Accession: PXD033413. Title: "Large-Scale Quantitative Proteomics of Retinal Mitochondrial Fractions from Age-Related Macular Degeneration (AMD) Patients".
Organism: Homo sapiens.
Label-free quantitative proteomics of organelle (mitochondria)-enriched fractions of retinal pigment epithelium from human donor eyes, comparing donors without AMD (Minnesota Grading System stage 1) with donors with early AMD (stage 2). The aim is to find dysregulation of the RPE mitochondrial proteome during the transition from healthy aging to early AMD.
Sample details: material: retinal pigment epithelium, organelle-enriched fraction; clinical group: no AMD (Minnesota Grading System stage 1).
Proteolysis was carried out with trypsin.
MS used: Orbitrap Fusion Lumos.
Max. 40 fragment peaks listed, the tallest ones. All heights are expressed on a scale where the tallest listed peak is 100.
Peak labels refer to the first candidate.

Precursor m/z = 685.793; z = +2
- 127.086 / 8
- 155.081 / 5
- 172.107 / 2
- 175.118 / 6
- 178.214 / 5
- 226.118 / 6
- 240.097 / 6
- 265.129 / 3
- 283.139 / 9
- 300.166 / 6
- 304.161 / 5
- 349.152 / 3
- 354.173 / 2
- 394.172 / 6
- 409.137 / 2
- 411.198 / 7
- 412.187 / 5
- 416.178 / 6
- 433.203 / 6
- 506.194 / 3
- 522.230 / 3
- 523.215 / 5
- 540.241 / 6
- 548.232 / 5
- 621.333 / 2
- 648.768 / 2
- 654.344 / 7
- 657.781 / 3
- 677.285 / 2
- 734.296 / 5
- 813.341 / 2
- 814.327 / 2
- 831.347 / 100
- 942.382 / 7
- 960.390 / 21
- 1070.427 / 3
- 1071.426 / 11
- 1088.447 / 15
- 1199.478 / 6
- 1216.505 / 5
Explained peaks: a2 127.086, b2 155.081, y1 175.118, internal PQ 226.118, b3-H2O 265.129, b3 283.139, y2 304.161, b4-NH3 394.172, b4 411.198, y7 2+ 416.178, y3 433.203, b5-H2O 522.230, b5-NH3 523.215, b5 540.241, y4 548.232, y11-NH3 2+ 648.768, y6 734.296, y7-H2O 813.341, y7-NH3 814.327, y7 831.347, y8-H2O 942.382, y8 960.390, y9-NH3 1071.426, y9 1088.447, y10-NH3 1199.478, y10 1216.505
Suggested sequence: GPQQEPGEDEER
Probability correct: 0.99
Other candidates: none found
Modified residues: none
Matched intensity: 84%
Cleavages seen: 9 of 11
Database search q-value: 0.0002
From protein: Chloride intracellular channel protein 6 (CLIC6, Q96NY7)
Position in protein: 362-373
Measured neutral mass: 1369.571 Da
Cleavage: one end was not made by the enzyme
Residues whose order the peaks leave open: G1-P2, G7-E8